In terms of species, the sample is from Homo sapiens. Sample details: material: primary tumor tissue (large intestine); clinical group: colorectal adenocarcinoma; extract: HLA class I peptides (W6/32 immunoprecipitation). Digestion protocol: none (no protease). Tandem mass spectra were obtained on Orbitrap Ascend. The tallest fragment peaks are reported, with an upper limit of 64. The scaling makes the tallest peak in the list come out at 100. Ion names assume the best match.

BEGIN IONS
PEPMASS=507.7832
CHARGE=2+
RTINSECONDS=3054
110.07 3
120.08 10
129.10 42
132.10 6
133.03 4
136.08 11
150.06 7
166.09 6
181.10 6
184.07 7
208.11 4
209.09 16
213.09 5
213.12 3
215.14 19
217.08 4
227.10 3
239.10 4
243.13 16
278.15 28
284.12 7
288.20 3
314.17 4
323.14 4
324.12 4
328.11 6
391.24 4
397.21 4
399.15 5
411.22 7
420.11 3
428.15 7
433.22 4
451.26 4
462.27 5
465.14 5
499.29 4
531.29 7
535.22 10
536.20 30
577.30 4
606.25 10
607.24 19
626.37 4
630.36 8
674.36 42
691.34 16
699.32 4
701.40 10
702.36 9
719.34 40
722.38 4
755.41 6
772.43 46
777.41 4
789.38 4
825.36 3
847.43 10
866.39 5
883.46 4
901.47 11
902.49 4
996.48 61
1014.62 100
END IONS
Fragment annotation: y1 132.10; a2 215.14; b2 243.13; y2 288.20; b3 314.17; y4 531.29; y5 630.36; y6 701.40; y7-NH3 755.41; y7 772.43; b8 883.46; y8 901.47
Plausible peptides:
* IEAAVQDRL (prob. 0.65)
* LEAGLQRDL (prob. 0.25)
* LEAADNLRL (prob. 0.10)
The fragments do not clearly separate these candidates.